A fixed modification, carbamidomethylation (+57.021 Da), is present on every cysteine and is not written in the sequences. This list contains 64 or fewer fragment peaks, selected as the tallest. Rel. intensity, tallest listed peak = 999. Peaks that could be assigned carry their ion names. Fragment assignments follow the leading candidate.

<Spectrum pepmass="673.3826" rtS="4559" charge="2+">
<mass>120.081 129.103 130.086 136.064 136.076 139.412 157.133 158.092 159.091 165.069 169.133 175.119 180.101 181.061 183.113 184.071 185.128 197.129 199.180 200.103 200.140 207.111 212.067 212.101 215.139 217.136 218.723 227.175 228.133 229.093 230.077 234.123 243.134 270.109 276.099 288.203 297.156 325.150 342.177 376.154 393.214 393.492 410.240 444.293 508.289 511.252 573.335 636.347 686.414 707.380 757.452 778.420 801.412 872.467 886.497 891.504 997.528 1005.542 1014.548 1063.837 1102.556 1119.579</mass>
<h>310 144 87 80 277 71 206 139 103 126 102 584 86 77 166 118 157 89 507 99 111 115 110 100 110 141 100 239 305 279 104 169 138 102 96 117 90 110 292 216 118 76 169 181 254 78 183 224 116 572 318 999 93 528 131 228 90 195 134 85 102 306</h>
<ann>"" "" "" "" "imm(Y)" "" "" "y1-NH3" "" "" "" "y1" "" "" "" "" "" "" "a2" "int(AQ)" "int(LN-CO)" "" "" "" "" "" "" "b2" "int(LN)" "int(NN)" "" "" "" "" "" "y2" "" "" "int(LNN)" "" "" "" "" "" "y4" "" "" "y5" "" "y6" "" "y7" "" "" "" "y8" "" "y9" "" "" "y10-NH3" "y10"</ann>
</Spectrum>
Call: LLNNLAAQGYIR
Certainty: very strong
Other candidates: -
Mods: none | Chemical formula: C60H100N18O17 | Calculated monoisotopic mass: 1344.7514 Da | Protein: UvrABC system protein A (uvrA, B4EYJ1) | Taxon: Proteus mirabilis | Neutral mass: 1344.751 Da | Order not fixed by the main ion series: G9-Y10
Looks chimeric with: ALM(+15.99)QEALEAVVR (2+, m/z 673.36): 185.128 b2, 444.293 y4, 573.335 y5, 686.414 y6, 757.452 y7, 886.497 y8

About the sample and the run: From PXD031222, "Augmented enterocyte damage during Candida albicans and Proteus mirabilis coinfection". Species in the dataset: Candida albicans and Proteus mirabilis HI4320. Recorded for this sample: strain: HI4320; medium: KBM cell culture medium; treatment: none (unconditioned medium); time: 5 h. Digestion protease: trypsin. MS/MS acquired on Q Exactive HF.